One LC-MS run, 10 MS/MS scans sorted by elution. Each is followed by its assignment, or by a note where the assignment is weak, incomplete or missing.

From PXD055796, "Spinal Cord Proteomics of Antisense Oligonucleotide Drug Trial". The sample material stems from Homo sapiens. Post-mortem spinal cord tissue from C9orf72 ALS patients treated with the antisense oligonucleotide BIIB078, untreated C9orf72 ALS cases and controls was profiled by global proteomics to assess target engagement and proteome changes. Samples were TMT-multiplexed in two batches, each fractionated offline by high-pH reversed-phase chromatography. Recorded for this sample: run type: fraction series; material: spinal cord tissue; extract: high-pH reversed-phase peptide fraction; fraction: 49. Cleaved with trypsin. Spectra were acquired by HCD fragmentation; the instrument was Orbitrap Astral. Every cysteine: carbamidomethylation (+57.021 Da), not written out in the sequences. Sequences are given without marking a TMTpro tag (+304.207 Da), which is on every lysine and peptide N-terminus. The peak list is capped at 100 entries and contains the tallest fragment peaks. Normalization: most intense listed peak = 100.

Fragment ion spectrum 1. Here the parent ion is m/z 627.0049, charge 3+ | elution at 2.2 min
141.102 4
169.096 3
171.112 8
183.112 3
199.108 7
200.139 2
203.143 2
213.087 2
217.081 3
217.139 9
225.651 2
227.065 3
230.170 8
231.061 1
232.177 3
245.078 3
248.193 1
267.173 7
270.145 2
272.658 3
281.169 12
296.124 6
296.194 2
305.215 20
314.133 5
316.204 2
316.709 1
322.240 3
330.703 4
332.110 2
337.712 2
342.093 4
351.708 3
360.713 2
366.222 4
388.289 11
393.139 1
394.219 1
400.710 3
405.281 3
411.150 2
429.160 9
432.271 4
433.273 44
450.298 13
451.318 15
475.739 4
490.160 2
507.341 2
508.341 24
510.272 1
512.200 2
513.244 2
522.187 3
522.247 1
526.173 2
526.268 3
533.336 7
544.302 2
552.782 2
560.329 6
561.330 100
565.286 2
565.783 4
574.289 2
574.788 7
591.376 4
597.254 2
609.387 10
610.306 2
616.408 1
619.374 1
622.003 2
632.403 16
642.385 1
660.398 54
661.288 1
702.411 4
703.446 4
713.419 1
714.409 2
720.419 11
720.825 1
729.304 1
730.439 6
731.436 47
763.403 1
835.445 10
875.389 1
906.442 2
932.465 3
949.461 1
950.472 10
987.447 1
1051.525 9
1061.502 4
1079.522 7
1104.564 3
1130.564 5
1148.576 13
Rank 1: QQVAPTDDE[Dehydrated]TGK
P(correct): 55%
Competing matches: QQVAPTDDET[Dehydrated]GK (confidence 35%)
Source protein: Spectrin alpha chain, non-erythrocytic 1 (SPTAN1, Q13813)
Explained peaks for the leading candidate:
141.102 → int(AP-CO)
169.096 → int(AP)
171.112 → int(VA)
199.108 → int(PT)
213.087 → int(E[Dehydrated]T)
217.081 → int(TD)
227.065 → int(DE[Dehydrated])
231.061 → int(DD)
270.145 → int(APT)
296.124 → int(PTD-H2O)
296.194 → y3-H2O++
305.215 → cleaved tag
314.133 → int(PTD)
332.110 → int(TDD)
342.093 → int(DDE[Dehydrated])
351.708 → y4-H2O++
360.713 → y4++
405.281 → a1
429.160 → int(PTDD)
433.273 → b1
451.318 → y1
475.739 → y6++
508.341 → y2
526.268 → y7++
533.336 → a2
544.302 → b2-NH3
561.330 → b2
565.783 → y8-H2O++
574.788 → y8++
591.376 → y3-H2O
609.387 → y3
610.306 → y9++
632.403 → a3
642.385 → b3-H2O
660.398 → b3
702.411 → y4-H2O
713.419 → b4-H2O
714.409 → b4-NH3
720.419 → y4
731.436 → b4
835.445 → y5
932.465 → y6-H2O
950.472 → y6
1051.525 → y7
1130.564 → y8-H2O
1148.576 → y8

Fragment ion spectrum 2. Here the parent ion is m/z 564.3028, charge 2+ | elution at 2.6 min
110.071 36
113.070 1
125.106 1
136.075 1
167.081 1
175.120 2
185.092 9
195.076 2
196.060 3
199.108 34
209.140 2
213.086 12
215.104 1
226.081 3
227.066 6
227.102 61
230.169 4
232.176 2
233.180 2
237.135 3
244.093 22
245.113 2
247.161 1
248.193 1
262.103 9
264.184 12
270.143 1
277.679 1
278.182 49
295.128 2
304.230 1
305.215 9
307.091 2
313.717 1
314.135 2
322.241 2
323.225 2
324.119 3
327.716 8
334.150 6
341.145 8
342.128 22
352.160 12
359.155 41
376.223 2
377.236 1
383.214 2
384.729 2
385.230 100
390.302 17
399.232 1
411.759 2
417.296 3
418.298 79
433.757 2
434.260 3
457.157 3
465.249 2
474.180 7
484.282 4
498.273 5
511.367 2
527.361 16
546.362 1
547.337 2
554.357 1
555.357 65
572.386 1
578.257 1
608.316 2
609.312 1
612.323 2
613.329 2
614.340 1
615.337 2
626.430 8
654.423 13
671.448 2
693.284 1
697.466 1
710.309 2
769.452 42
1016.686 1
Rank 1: LHVDPEN
P(correct): 99%
Competing matches: none in contention
Share of listed intensity explained: 79%
Explained peaks:
110.071 → Imm-H
185.092 → int(DP-CO)
199.108 → int(PE-CO)
209.140 → int(HV-CO)
213.086 → int(DP)
215.104 → int(VD)
227.102 → int(PE)
237.135 → int(HV)
244.093 → y2-H2O
262.103 → y2
305.215 → cleaved tag
341.145 → y3-H2O
342.128 → y3-NH3
352.160 → int(HVD)
359.155 → y3
376.223 → b4-H2O++
385.230 → b4++
390.302 → a1
418.298 → b1
433.757 → b5++
457.157 → y4-NH3
474.180 → y4
498.273 → b6++
527.361 → a2
555.357 → b2
626.430 → a3
654.423 → b3
693.284 → y6-NH3
710.309 → y6
769.452 → b4

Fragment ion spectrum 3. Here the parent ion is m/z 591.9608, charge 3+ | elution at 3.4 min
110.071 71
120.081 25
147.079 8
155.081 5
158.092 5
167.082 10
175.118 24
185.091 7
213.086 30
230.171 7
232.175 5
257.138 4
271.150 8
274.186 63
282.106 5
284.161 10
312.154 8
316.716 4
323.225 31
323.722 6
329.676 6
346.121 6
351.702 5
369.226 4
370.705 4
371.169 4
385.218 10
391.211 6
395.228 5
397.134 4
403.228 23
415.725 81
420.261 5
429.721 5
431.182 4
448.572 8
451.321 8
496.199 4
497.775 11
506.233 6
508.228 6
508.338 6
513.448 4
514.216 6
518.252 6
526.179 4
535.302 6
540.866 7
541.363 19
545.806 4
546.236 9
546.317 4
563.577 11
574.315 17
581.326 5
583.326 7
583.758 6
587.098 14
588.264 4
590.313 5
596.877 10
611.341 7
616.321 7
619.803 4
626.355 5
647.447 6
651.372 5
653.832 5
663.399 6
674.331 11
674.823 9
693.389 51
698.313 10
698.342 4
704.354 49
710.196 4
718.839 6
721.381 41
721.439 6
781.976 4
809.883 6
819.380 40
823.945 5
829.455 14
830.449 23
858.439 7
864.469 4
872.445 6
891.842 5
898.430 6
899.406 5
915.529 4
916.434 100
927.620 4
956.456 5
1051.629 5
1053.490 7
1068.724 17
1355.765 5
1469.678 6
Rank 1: Q[Ammonia-loss]ASFHPDVSDEVR
P(correct): 70%
Competing matches: none in contention
Explained peaks:
110.071 → Imm-H
120.081 → Imm-F
158.092 → y1-NH3
175.118 → y1
185.091 → int(PD-CO)
213.086 → int(PD)
274.186 → y2
312.154 → int(PDV)
385.218 → y3-H2O
403.228 → y3
429.721 → b5++
514.216 → int(PDVSD)
518.252 → y4
546.317 → a3
574.315 → b3
588.264 → y5-NH3
619.803 → b9-H2O++
693.389 → a4
704.354 → y6
721.381 → b4
819.380 → y7
830.449 → a5
858.439 → b5
898.430 → y8-H2O
899.406 → y8-NH3
916.434 → y8
1053.490 → y9

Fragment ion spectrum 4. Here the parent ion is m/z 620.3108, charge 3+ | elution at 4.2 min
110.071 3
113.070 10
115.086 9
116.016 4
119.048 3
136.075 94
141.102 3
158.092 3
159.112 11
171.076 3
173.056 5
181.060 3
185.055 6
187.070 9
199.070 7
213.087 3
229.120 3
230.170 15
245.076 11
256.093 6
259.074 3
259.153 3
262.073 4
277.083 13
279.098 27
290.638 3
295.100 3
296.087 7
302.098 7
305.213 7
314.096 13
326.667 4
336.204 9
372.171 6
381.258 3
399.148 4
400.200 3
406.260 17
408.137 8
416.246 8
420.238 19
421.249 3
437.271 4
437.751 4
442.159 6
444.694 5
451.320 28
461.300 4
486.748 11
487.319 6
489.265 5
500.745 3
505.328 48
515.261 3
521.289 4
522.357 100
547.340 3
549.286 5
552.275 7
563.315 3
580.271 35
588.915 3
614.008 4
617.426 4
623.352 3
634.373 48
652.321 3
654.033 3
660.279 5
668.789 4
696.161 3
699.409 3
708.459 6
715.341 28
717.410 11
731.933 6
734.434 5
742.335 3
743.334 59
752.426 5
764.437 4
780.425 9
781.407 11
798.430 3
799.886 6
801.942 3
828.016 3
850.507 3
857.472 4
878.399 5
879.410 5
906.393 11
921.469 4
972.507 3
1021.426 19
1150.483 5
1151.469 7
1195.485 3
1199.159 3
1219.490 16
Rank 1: DCYYDESVAK as its M+1 isotope
P(correct): 99%
Competing matches: none in contention
Share of listed intensity explained: 53% | Source protein: Laminin subunit alpha-1 (LAMA1, P25391)
Explained peaks:
136.075 → Imm-Y
245.076 → int(DE)
279.098 → int(YD)
305.213 → cleaved tag
408.137 → int(YDE)
420.238 → b1
442.159 → int(YYD)
451.320 → y1
505.328 → y2-NH3
522.357 → y2
552.275 → a2
580.271 → b2
708.459 → y4
715.341 → a3
743.334 → b3
878.399 → a4
906.393 → b4
1021.426 → b5
1219.490 → b7-H2O

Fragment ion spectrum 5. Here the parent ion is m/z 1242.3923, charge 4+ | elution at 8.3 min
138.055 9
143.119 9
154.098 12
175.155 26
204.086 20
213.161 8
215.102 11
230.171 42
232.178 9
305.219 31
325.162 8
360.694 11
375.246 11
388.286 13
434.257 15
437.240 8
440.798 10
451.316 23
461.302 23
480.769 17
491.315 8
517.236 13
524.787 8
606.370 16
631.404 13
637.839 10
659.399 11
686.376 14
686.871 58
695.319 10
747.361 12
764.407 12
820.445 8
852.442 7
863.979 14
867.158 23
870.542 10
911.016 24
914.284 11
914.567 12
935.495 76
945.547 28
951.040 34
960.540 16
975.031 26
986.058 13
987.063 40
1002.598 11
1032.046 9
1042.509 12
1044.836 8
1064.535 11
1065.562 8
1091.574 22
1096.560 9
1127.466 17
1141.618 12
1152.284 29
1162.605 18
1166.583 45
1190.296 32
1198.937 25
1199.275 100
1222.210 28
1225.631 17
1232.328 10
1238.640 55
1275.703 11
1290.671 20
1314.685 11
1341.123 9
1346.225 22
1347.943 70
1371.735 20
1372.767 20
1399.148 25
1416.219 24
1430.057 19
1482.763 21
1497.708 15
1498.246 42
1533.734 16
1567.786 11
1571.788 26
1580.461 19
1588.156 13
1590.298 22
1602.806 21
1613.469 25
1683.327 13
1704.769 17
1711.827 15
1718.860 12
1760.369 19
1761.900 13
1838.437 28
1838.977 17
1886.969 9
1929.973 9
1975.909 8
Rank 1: ETQTPVMAQPKEDEEEDDDVVAPKPPIEPEEEK as its M+1 isotope
P(correct): 90%
Competing matches: none in contention
Share of listed intensity explained: 27% | Source protein: Cytoplasmic dynein 1 intermediate chain 2 (DYNC1I2, Q13409)
Explained peaks:
434.257 → b1
437.240 → int(PPIE)
451.316 → y1
637.839 → y8++
659.399 → int(PKE)
686.376 → y9++
695.319 → int(PIEPEE)
764.407 → b4
820.445 → y4-H2O
935.495 → y5
951.040 → y11++
960.540 → b6
975.031 → b12++
1064.535 → y6
1091.574 → b7
1162.605 → b8
1198.937 → b24+++
1199.275 → b24+++ M+1
1290.671 → b9
1341.123 → b18++
1371.735 → y9
1497.708 → b21++
1838.437 → y24++

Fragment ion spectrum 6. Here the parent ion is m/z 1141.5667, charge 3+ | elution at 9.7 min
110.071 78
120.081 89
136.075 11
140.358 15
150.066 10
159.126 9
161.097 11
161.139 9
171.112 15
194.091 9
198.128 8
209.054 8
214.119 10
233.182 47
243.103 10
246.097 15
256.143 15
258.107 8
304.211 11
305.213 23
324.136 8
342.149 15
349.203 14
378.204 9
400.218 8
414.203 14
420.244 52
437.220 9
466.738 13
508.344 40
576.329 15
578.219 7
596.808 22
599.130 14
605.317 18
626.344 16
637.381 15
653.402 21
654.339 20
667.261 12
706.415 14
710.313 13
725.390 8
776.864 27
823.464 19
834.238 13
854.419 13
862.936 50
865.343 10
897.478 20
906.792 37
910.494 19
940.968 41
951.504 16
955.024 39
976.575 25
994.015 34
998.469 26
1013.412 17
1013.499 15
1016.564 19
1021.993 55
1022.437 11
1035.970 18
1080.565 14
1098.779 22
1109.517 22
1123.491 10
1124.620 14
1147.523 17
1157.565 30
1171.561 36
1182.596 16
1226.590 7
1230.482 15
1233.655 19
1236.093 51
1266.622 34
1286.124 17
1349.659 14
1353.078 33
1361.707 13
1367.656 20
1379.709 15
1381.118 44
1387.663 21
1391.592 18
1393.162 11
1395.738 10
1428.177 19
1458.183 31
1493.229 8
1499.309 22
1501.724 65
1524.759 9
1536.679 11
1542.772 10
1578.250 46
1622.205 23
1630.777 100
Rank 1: DFSAEYEEDGKYEGLQEWEGK as its M+1 isotope
P(correct): 98%
Competing matches: none in contention
Share of listed intensity explained: 28% | Source protein: Apolipoprotein B-100 (APOB, P04114)
Explained peaks:
120.081 → Imm-F
136.075 → Imm-Y
305.213 → cleaved tag
420.244 → b1
508.344 → y2
626.344 → a3
637.381 → y3
654.339 → b3
725.390 → b4
823.464 → y4
854.419 → b5
1013.499 → b12-NH3++
1016.564 → y12++
1021.993 → b12++
1080.565 → y6
1171.561 → b15++
1226.590 → b16-H2O++
1233.655 → y8-NH3
1361.707 → y9-H2O
1379.709 → y9
1393.162 → b18++
1428.177 → y19++
1493.229 → y20-NH3++
1501.724 → y20++
1524.759 → y10-H2O
1542.772 → y10

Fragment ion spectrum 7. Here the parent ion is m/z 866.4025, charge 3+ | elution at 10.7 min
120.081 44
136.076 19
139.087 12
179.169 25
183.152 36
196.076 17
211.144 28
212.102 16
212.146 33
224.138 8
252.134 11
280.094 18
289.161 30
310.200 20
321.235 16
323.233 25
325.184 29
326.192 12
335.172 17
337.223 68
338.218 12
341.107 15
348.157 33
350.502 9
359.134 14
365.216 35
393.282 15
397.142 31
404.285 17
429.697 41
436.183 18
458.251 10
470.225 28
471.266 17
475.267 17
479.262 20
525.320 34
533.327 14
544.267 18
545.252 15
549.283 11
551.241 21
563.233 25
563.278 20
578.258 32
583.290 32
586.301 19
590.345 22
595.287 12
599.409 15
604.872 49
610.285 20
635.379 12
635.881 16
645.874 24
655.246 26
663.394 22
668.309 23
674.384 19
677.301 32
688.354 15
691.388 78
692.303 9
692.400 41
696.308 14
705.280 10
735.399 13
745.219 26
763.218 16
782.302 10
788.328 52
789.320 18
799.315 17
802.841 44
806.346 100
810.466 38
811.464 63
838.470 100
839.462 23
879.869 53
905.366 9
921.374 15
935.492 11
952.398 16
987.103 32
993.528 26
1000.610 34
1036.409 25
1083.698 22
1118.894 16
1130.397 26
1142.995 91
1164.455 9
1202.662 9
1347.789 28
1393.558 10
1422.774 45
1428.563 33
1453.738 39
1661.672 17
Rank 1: DLTGFPGPLNDQDN[Deamidated]EDCINR as its M+2 isotope
P(correct): 25%
Competing matches: none in contention
Explained peaks:
120.081 → Imm-F
252.134 → int(PGP)
289.161 → y2
325.184 → int(PLN)
365.216 → int(PGPL)
479.262 → int(PGPLN)
533.327 → b2
544.267 → y4-H2O
545.252 → y4-NH3
663.394 → a4
677.301 → y5
691.388 → b4
788.328 → y6-H2O
789.320 → y6-NH3
806.346 → y6
810.466 → a5
811.464 → a5 M+1
838.470 → b5
921.374 → y7
1036.409 → y8
1164.455 → y9
1202.662 → b9

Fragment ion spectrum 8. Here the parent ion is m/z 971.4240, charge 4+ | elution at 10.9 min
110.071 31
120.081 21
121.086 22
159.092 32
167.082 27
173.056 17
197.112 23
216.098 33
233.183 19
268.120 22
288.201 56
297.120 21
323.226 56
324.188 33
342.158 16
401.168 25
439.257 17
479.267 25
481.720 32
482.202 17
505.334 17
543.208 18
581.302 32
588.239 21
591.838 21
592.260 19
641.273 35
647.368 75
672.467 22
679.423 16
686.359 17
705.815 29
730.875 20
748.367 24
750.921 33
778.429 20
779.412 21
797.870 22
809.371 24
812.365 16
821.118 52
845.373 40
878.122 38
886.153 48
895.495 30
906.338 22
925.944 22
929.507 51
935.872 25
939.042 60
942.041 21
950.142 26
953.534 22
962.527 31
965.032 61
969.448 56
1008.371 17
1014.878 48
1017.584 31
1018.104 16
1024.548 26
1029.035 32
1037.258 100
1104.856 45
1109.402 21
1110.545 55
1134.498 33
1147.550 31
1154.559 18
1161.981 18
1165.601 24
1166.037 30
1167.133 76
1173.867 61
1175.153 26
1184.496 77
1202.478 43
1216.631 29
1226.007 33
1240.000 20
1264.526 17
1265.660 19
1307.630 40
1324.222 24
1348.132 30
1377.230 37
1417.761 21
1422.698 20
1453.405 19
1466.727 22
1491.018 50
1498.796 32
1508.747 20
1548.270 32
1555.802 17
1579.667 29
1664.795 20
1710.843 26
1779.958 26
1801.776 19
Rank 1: NVEM[Oxidation]VEGDQGQMCINMEWGAFGDNGCLDDIR as its M+2 isotope
P(correct): 30%
Competing matches: NVEMVEGDQGQM[Oxidation]CINMEWGAFGDNGCLDDIR as its M+2 isotope (confidence 10%); NVEMVEGDQGQMCINM[Oxidation]EWGAFGDNGCLDDIR as its M+2 isotope (confidence 10%)
Explained peaks for the leading candidate:
120.081 → Imm-F
159.092 → Imm-W
288.201 → y2
481.720 → y8++
641.273 → y11++
647.368 → b3
1264.526 → y11-NH3

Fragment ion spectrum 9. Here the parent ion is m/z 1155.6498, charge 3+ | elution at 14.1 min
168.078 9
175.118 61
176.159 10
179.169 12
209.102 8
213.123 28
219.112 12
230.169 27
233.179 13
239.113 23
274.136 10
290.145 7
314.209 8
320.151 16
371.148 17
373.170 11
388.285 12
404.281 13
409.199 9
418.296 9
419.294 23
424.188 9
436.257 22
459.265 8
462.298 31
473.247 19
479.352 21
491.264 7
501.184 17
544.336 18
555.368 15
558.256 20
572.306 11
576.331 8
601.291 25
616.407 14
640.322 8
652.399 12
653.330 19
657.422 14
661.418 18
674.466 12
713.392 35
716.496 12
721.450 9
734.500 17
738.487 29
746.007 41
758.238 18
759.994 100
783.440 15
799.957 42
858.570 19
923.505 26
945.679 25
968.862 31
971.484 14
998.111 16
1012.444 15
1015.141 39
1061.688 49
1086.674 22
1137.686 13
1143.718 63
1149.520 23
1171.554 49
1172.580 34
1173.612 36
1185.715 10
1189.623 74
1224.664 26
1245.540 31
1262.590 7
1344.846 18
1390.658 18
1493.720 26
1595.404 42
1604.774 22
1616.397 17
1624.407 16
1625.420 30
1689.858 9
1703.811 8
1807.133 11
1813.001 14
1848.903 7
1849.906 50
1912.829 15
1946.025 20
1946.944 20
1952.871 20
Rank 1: RVLALLDKPPFLTQLHSCFQTVDR as its M+2 isotope
P(correct): 80%
Competing matches: none in contention
Explained peaks:
175.118 → y1
290.145 → y2
601.291 → y5-NH3
1012.444 → y8
1149.520 → y9
1189.623 → y17++
1262.590 → y10
1390.658 → y11
1604.774 → y13
1848.903 → y15
1849.906 → y15 M+1

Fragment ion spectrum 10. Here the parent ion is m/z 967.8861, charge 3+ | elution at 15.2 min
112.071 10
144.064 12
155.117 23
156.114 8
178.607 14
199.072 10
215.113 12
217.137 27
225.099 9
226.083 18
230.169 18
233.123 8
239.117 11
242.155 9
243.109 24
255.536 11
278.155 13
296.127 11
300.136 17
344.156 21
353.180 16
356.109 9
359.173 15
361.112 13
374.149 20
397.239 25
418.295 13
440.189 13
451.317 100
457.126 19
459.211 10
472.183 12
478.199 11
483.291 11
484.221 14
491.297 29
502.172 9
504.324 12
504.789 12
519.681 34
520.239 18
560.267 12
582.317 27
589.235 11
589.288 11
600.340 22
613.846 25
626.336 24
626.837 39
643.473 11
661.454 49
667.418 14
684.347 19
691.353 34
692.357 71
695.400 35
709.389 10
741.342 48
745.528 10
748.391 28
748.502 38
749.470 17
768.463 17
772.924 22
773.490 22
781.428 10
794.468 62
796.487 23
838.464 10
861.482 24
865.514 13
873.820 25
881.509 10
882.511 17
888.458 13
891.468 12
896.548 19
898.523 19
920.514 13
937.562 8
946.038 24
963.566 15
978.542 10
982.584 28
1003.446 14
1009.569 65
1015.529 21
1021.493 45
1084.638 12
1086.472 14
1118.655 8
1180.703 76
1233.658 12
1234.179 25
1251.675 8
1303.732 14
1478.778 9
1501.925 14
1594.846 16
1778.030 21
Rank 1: NYLVSQQNMLLIPTSFSPLK
P(correct): 99%
Competing matches: none in contention
Share of listed intensity explained: 29% | Source protein: Protein NipSnap homolog 3A (NIPSNAP3A, Q9UFN0)
Explained peaks:
344.156 → int(SQQ)
359.173 → int(NML)
374.149 → int(QNM)
451.317 → y1
483.291 → y6-NH3++
520.239 → int(PTSFS)
582.317 → b2
661.454 → y3
667.418 → a3
695.400 → b3
794.468 → b4
881.509 → b5
982.584 → y6
1009.569 → b6
1180.703 → y8
1233.658 → b8-H2O
1251.675 → b8
1478.778 → b10-NH3
1501.925 → y11-H2O